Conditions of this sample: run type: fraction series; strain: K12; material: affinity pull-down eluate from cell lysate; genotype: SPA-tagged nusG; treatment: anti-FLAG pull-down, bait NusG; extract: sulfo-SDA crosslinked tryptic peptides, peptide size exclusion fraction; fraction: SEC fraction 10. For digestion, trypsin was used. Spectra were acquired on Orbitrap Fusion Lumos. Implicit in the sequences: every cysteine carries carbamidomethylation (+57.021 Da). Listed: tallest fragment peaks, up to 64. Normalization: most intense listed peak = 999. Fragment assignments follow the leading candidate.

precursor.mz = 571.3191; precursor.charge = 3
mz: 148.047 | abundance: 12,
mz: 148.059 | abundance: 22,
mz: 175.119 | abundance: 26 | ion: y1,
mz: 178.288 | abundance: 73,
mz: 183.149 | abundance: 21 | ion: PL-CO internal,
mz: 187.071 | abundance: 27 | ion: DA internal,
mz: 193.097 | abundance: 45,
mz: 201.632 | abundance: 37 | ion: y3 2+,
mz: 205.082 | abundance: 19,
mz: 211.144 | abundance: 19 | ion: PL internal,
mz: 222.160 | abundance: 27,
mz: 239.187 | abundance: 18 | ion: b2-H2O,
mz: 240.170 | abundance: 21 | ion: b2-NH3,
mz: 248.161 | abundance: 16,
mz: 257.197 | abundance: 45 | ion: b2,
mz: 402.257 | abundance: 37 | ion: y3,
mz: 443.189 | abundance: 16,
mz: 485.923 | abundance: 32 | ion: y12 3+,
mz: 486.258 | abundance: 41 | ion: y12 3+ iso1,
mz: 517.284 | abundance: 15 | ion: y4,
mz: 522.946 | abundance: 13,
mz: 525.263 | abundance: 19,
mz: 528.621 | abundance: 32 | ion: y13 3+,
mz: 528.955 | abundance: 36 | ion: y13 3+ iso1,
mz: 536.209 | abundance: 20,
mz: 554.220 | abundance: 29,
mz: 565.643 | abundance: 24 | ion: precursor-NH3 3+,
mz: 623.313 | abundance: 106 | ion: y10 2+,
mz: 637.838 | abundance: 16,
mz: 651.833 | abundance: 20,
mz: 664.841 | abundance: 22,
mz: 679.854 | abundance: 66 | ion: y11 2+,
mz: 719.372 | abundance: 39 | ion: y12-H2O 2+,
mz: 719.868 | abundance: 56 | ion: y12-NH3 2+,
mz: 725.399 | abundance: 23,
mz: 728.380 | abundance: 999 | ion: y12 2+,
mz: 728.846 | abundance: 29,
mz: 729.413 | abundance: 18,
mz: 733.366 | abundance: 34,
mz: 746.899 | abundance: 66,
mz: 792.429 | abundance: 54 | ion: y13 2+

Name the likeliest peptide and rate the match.
#1 KKPLTQEQLEDARR (prob. 99%)